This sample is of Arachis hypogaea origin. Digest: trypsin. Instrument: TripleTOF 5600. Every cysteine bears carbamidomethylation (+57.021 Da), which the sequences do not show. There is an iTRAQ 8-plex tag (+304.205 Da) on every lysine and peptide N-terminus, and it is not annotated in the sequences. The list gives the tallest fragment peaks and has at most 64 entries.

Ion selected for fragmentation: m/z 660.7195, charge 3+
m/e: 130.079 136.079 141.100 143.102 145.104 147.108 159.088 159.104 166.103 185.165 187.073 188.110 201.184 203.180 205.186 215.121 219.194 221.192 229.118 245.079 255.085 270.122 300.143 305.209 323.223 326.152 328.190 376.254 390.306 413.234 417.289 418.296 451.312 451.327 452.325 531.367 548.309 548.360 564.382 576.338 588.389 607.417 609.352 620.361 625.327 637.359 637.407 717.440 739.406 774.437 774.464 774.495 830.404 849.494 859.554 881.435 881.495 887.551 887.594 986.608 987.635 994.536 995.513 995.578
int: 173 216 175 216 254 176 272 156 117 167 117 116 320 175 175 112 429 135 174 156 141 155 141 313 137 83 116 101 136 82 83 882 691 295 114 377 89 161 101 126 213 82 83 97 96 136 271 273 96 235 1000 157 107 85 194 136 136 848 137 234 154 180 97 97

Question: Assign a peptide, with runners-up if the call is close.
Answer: IIGEGLVIDEWK [confident]

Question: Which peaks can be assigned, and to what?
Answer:
  159.088 imm W
  305.209 cleaved tag
  390.306 a1+
  418.296 b1+
  451.312 y1+
  588.389 b3+
  620.361 y2-NH3+
  637.407 y2+
  717.440 b4+
  774.464 b5+
  859.554 a6+
  887.551 b6+
  986.608 b7+
  994.536 y5+

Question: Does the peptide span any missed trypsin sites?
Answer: No missed sites.

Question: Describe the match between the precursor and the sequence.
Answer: Error -9.4 ppm vs. calculated m/z 660.7257.